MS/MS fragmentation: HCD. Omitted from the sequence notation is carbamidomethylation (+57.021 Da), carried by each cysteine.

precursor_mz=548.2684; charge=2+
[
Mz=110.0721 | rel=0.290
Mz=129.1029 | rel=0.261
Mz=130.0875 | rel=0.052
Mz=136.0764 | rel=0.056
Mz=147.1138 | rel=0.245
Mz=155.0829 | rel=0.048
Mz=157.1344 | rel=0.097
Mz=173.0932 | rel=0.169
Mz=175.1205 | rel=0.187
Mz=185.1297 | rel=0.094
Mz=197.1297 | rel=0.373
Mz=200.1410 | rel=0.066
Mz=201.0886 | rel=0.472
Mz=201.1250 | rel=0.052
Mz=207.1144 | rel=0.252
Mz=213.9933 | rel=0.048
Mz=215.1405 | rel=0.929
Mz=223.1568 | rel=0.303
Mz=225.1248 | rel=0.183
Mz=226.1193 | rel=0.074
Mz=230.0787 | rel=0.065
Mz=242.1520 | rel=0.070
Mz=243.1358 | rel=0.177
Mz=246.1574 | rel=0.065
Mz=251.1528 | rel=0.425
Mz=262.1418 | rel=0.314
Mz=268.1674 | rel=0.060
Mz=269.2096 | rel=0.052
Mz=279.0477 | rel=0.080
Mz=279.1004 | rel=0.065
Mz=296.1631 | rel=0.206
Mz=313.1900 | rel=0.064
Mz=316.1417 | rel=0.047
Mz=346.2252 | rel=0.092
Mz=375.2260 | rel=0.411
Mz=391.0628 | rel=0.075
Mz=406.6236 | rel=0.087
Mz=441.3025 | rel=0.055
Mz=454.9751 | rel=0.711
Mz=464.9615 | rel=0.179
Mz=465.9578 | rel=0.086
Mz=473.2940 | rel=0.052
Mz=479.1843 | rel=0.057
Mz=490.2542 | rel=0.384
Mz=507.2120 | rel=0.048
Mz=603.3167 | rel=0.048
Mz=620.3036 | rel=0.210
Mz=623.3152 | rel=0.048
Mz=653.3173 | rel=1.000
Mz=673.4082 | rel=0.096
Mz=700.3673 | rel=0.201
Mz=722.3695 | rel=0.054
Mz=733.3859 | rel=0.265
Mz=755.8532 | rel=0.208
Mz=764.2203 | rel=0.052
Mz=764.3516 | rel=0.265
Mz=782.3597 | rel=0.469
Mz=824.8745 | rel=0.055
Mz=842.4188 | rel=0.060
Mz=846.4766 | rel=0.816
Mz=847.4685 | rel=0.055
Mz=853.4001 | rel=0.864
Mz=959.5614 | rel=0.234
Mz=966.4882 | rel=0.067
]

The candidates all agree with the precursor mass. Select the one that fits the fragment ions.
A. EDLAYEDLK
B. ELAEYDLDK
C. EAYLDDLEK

B: ELAEYDLDK.

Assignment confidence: near certain
Matched peaks:
- y5, 653.3173
- a2, 215.1405
- y7, 853.4001
- internal-AE, 201.0886
- y6, 782.3597
- y3, 375.2260
- y4, 490.2542
- y2, 262.1418
- y6-H2O, 764.3516
- y1-H2O, 129.1029
- y1, 147.1138
- b3-H2O, 296.1631
- b2-H2O, 225.1248
- b2, 243.1358
- internal-AE-CO, 173.0932
- internal-LA-CO, 157.1344
- internal-LA, 185.1297
- y8, 966.4882
- internal-YD, 279.1004
- internal-AEYD, 479.1843
- imm Y, 136.0764
- y1-NH3, 130.0875
- internal-YDLD, 507.2120